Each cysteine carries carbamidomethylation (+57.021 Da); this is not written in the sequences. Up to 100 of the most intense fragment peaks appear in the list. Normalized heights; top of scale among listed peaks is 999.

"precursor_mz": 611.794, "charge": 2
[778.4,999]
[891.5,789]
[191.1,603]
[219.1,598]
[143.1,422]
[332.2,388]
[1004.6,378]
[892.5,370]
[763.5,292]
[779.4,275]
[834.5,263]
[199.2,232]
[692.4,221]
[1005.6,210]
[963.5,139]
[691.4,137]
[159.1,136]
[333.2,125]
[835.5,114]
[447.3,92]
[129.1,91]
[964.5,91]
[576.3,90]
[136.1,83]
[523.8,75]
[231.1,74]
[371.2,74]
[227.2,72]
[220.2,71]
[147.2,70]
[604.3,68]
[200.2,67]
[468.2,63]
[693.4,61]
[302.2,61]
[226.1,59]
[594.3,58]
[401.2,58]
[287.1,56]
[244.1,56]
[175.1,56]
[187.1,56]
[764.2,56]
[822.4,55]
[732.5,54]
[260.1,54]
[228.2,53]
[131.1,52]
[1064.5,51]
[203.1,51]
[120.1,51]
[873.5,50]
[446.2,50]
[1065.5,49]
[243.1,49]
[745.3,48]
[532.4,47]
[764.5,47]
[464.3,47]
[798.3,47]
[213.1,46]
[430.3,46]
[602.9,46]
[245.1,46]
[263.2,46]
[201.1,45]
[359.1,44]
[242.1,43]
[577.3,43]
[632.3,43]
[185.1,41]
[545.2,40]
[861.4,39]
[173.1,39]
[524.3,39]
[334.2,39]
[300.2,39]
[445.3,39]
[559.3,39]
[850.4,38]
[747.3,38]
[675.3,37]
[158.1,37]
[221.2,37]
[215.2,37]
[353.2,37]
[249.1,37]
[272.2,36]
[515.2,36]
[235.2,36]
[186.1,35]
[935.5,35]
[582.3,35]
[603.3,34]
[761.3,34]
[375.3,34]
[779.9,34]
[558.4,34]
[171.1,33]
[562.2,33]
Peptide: SMIISDENWK (0.99)
Molecular formula: C53H83N13O18S
Calculated monoisotopic mass: 1221.5700 Da
Source protein: Nicotinamide-nucleotide adenylyltransferase (Nmar_0960, A9A2E5)
Stretches of unproven order: S1-M2
Identified fragments: y1-H2O+ = 129.1; y1+ = 147.2; imm W = 159.1; a2+ = 191.1; b2+ = 219.1; b3+ = 332.2; y2+ = 333.2; y3-NH3+ = 430.3; b4+ = 445.3; y3+ = 447.3; b5+ = 532.4; y4+ = 576.3; y4+ 13C = 577.3; y5+ = 691.4; y6-NH3+ = 761.3; y6+ = 778.4; y6+ 13C = 779.4; y7+ = 891.5; y7+ 13C = 892.5; y8+ = 1004.6; y8+ 13C = 1005.6

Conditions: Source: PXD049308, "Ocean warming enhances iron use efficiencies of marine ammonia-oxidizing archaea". The material is from Nitrosopumilus maritimus SCM1. The sample: strain: SCM1; material: whole cells; medium: trace metal clean medium with 1 mM ammonia. Proteolysis was carried out with trypsin. MS used: Orbitrap Fusion. Fragment m/z values are accurate only to about 0.5.